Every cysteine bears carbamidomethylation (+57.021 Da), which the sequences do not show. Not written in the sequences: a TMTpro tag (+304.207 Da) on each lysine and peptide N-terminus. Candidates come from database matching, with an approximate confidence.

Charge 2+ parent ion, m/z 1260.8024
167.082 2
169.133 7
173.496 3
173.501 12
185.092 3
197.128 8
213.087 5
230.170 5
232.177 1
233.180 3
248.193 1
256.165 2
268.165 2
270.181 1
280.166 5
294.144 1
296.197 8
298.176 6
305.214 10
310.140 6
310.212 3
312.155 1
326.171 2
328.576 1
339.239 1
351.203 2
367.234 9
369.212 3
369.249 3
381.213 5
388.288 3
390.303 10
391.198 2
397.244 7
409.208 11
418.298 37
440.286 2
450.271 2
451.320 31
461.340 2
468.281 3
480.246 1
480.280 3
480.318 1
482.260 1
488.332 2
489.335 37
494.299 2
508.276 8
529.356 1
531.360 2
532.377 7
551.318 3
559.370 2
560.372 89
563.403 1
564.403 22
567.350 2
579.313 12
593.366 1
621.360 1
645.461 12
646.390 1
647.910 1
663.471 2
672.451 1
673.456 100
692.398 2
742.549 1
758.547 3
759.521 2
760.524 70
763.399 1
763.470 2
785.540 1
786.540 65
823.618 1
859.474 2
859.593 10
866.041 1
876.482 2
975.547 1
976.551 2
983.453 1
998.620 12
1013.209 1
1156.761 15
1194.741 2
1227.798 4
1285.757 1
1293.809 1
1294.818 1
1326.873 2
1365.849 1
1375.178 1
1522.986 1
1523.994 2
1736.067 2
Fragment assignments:
- 451.320: y1
- 564.403: y2
- 663.471: y3
- 760.524: y4
- 859.593: y5
- 1156.761: y8
- 1227.798: y9
- 1326.873: y10
- 1522.986: y12
- 418.298: b1
- 489.335: b2
- 560.372: b3
- 673.456: b4
- 786.540: b5
- 998.620: b7
- 1194.741: b9
- 1293.809: b10
- 645.461: y3-H2O
- 390.303: a1
- 461.340: a2
- 532.377: a3
- 758.547: a5
- 167.082: internal PS-H2O
- 169.133: internal PV-CO
- 185.092: internal PS
- 197.128: internal PV
- 213.087: internal PD
- 256.165: internal AAI
- 268.165: internal VAP
- 270.181: internal VVA
- 280.166: internal PSI-H2O
- 296.197: internal PVV
- 298.176: internal PSI
- 310.140: internal PDP
- 310.212: internal IVP
- 312.155: internal DPV
- 326.171: internal IPD
- 367.234: internal PVVA
- 369.212: internal APSI
- 369.249: internal AAII
- 397.244: internal PSIV
- 409.208: internal PDPV
- 494.299: internal PSIVP
- 508.276: internal PDPVV
- 551.318: internal PVVAPS
- 579.313: internal PDPVVA
- 593.366: internal PSIVPV
- 305.214: whole tag
- 1294.818: b10+i
Peptide: LAAIIPDPVVAPSIVPVLK [0.99]
Modified residues: only the fixed ones | Error: -1.9 ppm | Explained intensity: 87% | Bonds covered: 14 of 18 | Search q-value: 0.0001 | Source protein: Cleavage stimulation factor subunit 3 (Cstf3, F1M4W7) | Location: 554-572 | Precursor neutral mass: 2519.590 Da | Residues whose order the peaks leave open: P6-D7, P8-V9, P12-I14

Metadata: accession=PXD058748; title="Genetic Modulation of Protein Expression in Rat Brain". The biological material was derived from Rattus norvegicus. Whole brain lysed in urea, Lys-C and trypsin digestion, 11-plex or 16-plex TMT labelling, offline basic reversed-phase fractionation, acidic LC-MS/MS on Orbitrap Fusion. Sample details: material: whole brain. Enzymatic digestion was performed using trypsin. Which instrument and fragmentation? Orbitrap Fusion and HCD.